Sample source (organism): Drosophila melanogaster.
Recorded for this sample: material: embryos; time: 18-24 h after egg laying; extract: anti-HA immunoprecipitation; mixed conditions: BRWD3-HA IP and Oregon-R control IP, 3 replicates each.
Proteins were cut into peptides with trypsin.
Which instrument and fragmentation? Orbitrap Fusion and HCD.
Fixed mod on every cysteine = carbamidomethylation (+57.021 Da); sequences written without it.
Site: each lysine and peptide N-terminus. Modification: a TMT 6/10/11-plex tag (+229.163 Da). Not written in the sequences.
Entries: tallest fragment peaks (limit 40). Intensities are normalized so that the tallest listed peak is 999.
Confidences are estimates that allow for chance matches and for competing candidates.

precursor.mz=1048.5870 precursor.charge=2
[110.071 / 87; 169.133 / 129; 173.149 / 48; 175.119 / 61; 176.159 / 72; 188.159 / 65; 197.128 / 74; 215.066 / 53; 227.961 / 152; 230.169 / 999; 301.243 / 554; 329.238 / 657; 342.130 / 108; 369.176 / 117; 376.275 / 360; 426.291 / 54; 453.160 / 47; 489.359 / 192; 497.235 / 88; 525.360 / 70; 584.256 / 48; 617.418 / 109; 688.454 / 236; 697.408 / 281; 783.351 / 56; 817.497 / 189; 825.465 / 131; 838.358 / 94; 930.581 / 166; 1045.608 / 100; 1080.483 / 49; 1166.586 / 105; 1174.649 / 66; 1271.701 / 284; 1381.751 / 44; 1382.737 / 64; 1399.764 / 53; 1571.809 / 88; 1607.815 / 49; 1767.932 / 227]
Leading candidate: VPVGDQPEDIEAQIK
Match confidence: confident
Formula: C87[13C]8H156N20[15N]2O30
Monoisotopic mass: 2095.1567 Da
Precursor error: +1.3 ppm
Share of listed intensity explained: 88%
Bonds covered: 13 of 14
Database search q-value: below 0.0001
Protein's organism: Drosophila melanogaster
Order not shown by the fragments: G4-D5
Peak assignments:
[110.071 / 87 [unassigned]; 169.133 / 129 [int(PV-CO)]; 173.149 / 48 [unassigned]; 175.119 / 61 [unassigned]; 176.159 / 72 [unassigned]; 188.159 / 65 [unassigned]; 197.128 / 74 [int(PV)]; 215.066 / 53 [unassigned]; 227.961 / 152 [unassigned]; 230.169 / 999 [cleaved tag]; 301.243 / 554 [a1+]; 329.238 / 657 [b1+]; 342.130 / 108 [int(PED)]; 369.176 / 117 [int(PVGD)]; 376.275 / 360 [y1+]; 426.291 / 54 [b2+]; 453.160 / 47 [unassigned]; 489.359 / 192 [y2+]; 497.235 / 88 [int(PVGDQ)]; 525.360 / 70 [b3+]; 584.256 / 48 [int(PEDIE)]; 617.418 / 109 [y3+]; 688.454 / 236 [y4+]; 697.408 / 281 [b5+]; 783.351 / 56 [unassigned]; 817.497 / 189 [y5+]; 825.465 / 131 [b6+]; 838.358 / 94 [unassigned]; 930.581 / 166 [y6+]; 1045.608 / 100 [y7+]; 1080.483 / 49 [unassigned]; 1166.586 / 105 [b9+]; 1174.649 / 66 [y8+]; 1271.701 / 284 [y9+]; 1381.751 / 44 [y10-H2O+]; 1382.737 / 64 [y10-NH3+]; 1399.764 / 53 [y10+]; 1571.809 / 88 [y12+]; 1607.815 / 49 [b13+]; 1767.932 / 227 [y14+]]